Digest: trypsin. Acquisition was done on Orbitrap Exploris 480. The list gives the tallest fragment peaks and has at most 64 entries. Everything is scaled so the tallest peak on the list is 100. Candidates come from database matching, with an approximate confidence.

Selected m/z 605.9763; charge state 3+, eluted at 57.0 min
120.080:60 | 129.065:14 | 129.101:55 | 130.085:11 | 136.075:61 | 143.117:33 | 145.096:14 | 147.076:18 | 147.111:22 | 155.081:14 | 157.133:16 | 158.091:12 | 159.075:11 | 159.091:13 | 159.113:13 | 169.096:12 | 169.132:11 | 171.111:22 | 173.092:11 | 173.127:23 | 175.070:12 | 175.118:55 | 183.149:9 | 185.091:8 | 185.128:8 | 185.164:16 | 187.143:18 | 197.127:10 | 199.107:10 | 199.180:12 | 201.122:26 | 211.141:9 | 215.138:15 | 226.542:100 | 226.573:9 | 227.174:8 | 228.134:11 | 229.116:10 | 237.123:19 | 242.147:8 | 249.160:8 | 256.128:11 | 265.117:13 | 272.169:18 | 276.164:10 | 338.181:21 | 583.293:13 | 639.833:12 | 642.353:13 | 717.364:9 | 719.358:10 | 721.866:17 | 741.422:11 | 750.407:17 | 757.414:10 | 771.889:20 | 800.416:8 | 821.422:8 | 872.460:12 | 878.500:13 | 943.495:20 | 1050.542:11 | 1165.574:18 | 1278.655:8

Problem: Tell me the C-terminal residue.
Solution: Arginine, i.e. R.

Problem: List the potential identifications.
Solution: SSVTYIDGDKGILEYR 0.99

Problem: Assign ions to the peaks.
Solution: imm(Y) at 136.08, y(1) at 175.12, y(2) at 338.18, y(13)++ at 771.89, y(10) at 1165.57, a(2) at 147.08, y(6) at 750.41, y(7) at 878.50, y(10)++ at 583.29, y(11)++ at 639.83, b(2) at 175.07, y(1)-NH3 at 158.09, y(9) at 1050.54, b(3)-H2O at 256.13, y(11) at 1278.66, y(14)++ at 821.42

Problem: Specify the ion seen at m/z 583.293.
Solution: You are looking at y(10)++ at m/z 583.293, which corresponds to the last 10 residues (DGDKGILEYR), charge 2+.